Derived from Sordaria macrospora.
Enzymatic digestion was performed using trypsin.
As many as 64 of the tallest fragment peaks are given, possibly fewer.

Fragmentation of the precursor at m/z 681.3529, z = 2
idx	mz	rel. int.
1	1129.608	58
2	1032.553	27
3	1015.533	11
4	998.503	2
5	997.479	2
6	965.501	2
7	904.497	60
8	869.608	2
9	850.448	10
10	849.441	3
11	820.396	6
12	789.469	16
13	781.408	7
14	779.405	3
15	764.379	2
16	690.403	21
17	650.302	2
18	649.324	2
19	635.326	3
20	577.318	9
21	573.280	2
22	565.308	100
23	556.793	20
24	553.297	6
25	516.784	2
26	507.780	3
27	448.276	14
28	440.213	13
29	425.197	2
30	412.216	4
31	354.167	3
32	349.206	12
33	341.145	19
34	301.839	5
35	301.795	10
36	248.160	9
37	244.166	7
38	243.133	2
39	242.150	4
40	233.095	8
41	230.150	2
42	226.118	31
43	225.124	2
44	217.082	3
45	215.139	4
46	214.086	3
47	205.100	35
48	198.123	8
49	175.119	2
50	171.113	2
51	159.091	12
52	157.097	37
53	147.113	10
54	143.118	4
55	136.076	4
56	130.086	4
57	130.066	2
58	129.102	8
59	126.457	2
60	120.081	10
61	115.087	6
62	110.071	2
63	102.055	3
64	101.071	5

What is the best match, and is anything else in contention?
TMPQDVLEVTTK
Certainty: near certain

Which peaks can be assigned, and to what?
101.071 is Q immonium, 102.055 is E immonium, 129.102 is y1-H2O, 130.086 is y1-NH3, 147.113 is y1, 198.123 is internal-PQ-CO, 205.100 is a2, 215.139 is internal-LE-CO, 225.124 is internal-LE-H2O, 226.118 is internal-PQ, 230.150 is y2-H2O, 233.095 is b2, 243.133 is internal-LE, 248.160 is y2, 341.145 is internal-PQD, 349.206 is y3, 440.213 is internal-PQDV, 448.276 is y4, 507.780 is y9-H2O++, 516.784 is y9++, 553.297 is internal-PQDVL, 556.793 is y10-NH3++, 565.308 is y10++, 577.318 is y5, 690.403 is y6, 789.469 is y7, 904.497 is y8, 1015.533 is y9-NH3, 1032.553 is y9, 1129.608 is y10

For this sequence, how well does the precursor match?
Error in ppm: +0.3 (calculated m/z 681.3527).